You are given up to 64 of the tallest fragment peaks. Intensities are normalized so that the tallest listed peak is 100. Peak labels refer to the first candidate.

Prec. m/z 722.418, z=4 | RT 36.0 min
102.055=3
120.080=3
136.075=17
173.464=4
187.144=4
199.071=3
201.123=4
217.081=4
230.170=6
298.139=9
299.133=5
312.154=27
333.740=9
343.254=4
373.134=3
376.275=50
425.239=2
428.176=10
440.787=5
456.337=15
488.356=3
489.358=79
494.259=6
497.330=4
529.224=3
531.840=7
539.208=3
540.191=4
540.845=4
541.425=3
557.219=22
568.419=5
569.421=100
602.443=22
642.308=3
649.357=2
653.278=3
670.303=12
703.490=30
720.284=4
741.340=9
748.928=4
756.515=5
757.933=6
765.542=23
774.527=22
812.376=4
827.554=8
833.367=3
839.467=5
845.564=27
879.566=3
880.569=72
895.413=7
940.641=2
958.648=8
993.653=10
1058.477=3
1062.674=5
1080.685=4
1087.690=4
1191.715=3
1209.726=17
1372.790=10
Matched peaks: y1 (376.275) | y2 (489.358) | y3 (602.443) | y4 (703.490) | y5 (774.527) | y6 (845.564) | y7 (958.648) | y8 (1087.690) | y12^2 (757.933) | y13^2 (839.467) | b1 (343.254) | b2 (456.337) | b3 (569.421) | b5 (765.542) | b6 (880.569) | b7 (993.653) | b8 (1080.685) | b9 (1209.726) | b10 (1372.790) | y5-H2O (756.515) | y6-H2O (827.554) | y7-H2O (940.641) | y12-H2O^2 (748.928) | b8-H2O (1062.674) | b9-H2O (1191.715) | a3 (541.425) | internal SE-H2O (199.071) | internal LS (201.123) | internal SE (217.081) | internal PSN (299.133) | internal PVD (312.154) | internal NEE (373.134) | internal IPVD (425.239) | internal PSNE (428.176) | internal PSNEE (557.219) | internal PSNEEI (670.303) | imm E (102.055) | imm Y (136.075) | whole tag (230.170)
Assignment: (+229.16)-LLIPVDLSEYPSNEEIAATLLK(+229.16) [near certain]
PTMs: a TMT 6/10/11-plex tag on the N-terminus and a TMT 6/10/11-plex tag on K22
Chemical formula: C127[13C]8H222N26[15N]2O40
Intensity explained: 85%
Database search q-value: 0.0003
Protein match: ATP citrate synthase (CTHT_0015970, G0S248)
Observed mass: 2885.643 Da
Residues whose order the peaks leave open: P4-V5, P11-E14

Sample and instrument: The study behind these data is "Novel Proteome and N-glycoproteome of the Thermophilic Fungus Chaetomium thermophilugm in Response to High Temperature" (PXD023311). The sample material stems from Thermochaetoides thermophila. Conditions of this sample: strain: CGMCC 3.17990; material: mycelium; medium: CCM medium; time: 3 days growth; temperature: 30, 50 and 55 °C mixed in one TMT set; fraction: 8. Proteins were proteolysed with trypsin. Spectra from Q Exactive Plus, fragmentation method HCD.